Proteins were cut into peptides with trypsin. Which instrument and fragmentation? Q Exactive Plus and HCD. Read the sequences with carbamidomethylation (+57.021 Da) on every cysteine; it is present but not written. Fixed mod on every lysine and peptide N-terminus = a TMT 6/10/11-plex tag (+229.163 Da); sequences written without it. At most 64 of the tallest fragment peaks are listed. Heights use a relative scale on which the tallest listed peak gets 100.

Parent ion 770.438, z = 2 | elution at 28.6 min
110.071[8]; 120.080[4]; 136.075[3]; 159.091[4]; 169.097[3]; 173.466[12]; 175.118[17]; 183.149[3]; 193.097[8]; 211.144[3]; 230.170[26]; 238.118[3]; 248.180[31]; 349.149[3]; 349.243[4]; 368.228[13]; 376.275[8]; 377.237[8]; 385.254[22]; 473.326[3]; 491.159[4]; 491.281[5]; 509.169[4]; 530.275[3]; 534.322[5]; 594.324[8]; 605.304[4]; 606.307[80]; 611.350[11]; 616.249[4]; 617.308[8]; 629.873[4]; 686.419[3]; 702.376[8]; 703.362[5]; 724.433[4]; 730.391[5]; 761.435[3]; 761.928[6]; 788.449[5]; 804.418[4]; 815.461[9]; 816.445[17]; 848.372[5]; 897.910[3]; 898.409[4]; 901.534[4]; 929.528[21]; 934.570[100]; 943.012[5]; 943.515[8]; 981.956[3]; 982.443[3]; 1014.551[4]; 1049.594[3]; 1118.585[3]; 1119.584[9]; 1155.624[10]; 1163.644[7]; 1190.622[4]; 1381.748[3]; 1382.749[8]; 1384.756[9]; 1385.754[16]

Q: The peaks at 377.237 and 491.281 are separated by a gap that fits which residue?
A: Observed difference: 114.044. Matching residue: asparagine (N). Residue mass: 114.043.

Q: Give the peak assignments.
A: y8 at 934.570; b3 at 606.307; tag ion at 230.170; y3 at 385.254; b6 at 929.528; y1 at 175.118; b5 at 816.445; y3-NH3 at 368.228; y5 at 611.350; b8 at 1155.624; b1 at 377.237; y5-NH3 at 594.324; y10 at 1163.644; precursor-NH3++ at 761.928; a5 at 788.449; b4 at 703.362; b2 at 491.281; a6 at 901.534; immonium F at 120.080; y6 at 724.433; a1 at 349.243; int(PI) at 211.144; int(PI-CO) at 183.149; precursor-H2O++ at 761.435; y9 at 1049.594

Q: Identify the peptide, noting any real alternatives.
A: FNDPIIPEPLR [99%]

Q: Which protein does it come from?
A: SET domain-containing protein (CTHT_0055420, G0SC03, Chaetomium thermophilum), residues 174 to 184.

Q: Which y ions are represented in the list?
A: y1, y3, y5, y6, y8, y9 and y10.

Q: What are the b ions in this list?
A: b1, b2, b3, b4, b5, b6 and b8.

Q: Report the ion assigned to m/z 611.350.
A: m/z 611.350 represents y5, namely the last 5 residues (PEPLR), charge 1+.